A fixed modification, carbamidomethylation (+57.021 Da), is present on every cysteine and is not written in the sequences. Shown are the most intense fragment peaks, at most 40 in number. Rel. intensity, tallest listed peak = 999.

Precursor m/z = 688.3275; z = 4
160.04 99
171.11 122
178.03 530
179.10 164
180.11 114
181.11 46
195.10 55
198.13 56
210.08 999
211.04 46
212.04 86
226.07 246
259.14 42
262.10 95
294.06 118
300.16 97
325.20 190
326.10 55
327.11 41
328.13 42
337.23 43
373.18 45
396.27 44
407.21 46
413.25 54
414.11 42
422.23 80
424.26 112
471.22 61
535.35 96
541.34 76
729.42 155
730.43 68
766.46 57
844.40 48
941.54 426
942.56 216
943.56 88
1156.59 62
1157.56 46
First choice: VAELQPQVVPQM[Oxidation]EESQPDGHLCSR
Confidence in the match: 0.99
Modifications: oxidation on M12
Chemical formula: C114H184N34O41S2
Theoretical neutral mass: 2749.2800 Da
Bond coverage: 12 of 23
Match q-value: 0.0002
Observed mass: 2749.281 Da
Order not fixed by the main ion series: V1-A2, P6-Q7, V8-E14, S15-Q16, G19-H20, S23-R24
Assignments: 171.11 = b2 | 212.04 = y3 2+ | 262.10 = y2 | 300.16 = b3 | 396.27 = b4-NH3 | 413.25 = b4 | 422.23 = y3 | 471.22 = y8 2+ | 535.35 = y4 | 541.34 = b5 | 729.42 = y6 | 730.43 = y6 isotope | 766.46 = b7 | 844.40 = y7 | 941.54 = y8 | 942.56 = y8 isotope | 1156.59 = y10 | 1157.56 = y10 isotope

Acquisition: The protein sample was treated with trypsin for digestion. Peptide fragmentation: HCD. Low-resolution MS/MS; allow 0.5 m/z on fragment masses.